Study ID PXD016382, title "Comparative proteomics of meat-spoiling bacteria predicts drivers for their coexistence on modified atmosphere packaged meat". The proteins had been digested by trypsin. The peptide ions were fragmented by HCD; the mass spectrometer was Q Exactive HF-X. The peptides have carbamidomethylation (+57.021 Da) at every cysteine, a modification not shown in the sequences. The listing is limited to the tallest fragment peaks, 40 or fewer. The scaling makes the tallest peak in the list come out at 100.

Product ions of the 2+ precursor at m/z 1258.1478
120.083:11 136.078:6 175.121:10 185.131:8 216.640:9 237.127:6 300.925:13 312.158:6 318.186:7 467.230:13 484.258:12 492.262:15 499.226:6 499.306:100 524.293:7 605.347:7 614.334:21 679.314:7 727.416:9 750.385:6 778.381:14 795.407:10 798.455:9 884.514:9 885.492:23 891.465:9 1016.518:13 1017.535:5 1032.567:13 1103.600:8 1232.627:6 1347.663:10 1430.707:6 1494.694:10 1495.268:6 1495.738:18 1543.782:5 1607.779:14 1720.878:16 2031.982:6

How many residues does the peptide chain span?
The peptide is 23 residues long.

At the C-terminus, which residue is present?
R (arginine).

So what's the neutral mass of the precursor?
Neutral mass = 2 × (m/z − 1.00728) = 2514.281 Da.

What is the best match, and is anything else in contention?
* ALANNPDVLLM[+15.9949]DEAFSALDPLNR: 99%

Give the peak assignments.
499.306 = y4, 885.492 = y8, 614.334 = y5, 1720.878 = y15, 778.381 = b8-NH3, 1607.779 = y14, 1032.567 = y9, 1016.518 = y18++, 467.230 = b5-NH3, 484.258 = b5, 120.083 = imm(F), 1347.663 = y12, 175.121 = y1, 1494.694 = y13, 795.407 = b8, 798.455 = y7, 891.465 = b9-NH3, 727.416 = y6, 1103.600 = y10, 185.131 = b2, 679.314 = b7-NH3, 1430.707 = y13-CH4SO, 1232.627 = y11, 312.158 = int. PDV